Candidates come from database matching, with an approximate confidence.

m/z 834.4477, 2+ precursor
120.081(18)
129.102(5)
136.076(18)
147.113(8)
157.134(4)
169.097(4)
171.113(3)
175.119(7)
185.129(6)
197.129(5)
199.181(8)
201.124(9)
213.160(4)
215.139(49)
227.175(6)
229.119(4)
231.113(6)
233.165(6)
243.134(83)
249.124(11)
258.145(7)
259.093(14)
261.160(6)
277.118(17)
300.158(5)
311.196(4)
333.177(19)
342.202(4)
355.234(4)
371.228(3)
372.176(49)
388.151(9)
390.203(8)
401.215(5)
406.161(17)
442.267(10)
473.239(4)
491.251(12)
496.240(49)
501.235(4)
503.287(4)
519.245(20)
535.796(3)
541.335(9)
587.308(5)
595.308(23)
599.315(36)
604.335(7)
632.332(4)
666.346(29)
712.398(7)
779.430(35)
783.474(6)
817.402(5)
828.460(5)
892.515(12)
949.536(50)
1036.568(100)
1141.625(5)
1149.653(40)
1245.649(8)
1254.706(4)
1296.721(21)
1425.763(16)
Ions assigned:
mz,ion
1036.57,y(10)
243.13,b(2)
949.54,y(9)
372.18,b(3)
215.14,a(2)
496.24,y(4)
1149.65,y(11)
779.43,y(7)
666.35,y(6)
595.31,y(5)
1296.72,y(12)
519.25,b(4)
333.18,y(3)
120.08,imm F
136.08,imm Y
406.16,int EEF
277.12,int EF
1425.76,y(13)
259.09,int EE
892.52,y(8)
491.25,a(4)
249.12,int EF-28
388.15,int EEF-18
201.12,int LS
390.20,int EFL
199.18,int IL-28
147.11,y(1)
604.34,a(5)
258.15,y(2)-18
261.16,int FL
233.17,int FL-28
185.13,int LA
227.18,int IL
129.10,y(1)-18
501.24,b(4)-18
632.33,b(5)
355.23,int GILA
157.13,int LA-28
171.11,int GI
371.23,int LSGI
ID: LEEFLSGILAVYGEK, near certain
Calculated mass: 1666.8818 Da
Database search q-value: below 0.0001
Measured neutral mass: 1666.881 Da

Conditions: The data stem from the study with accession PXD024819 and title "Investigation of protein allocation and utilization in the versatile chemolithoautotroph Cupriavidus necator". The sample analysed here came from Cupriavidus necator H16. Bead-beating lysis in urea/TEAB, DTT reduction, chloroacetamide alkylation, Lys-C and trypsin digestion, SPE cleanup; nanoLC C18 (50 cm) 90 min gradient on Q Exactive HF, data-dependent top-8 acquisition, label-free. Sample conditions: strain: H16 (DSM 428); genome: GCA_000009285.2; material: whole cells; setting: chemostat steady state; medium: minimal medium, ammonium limitation (fructose carbon source); dilution rate: 0.25 per hour. Cleaved with trypsin. The mass spectrometer used was Q Exactive HF, with HCD as the fragmentation method.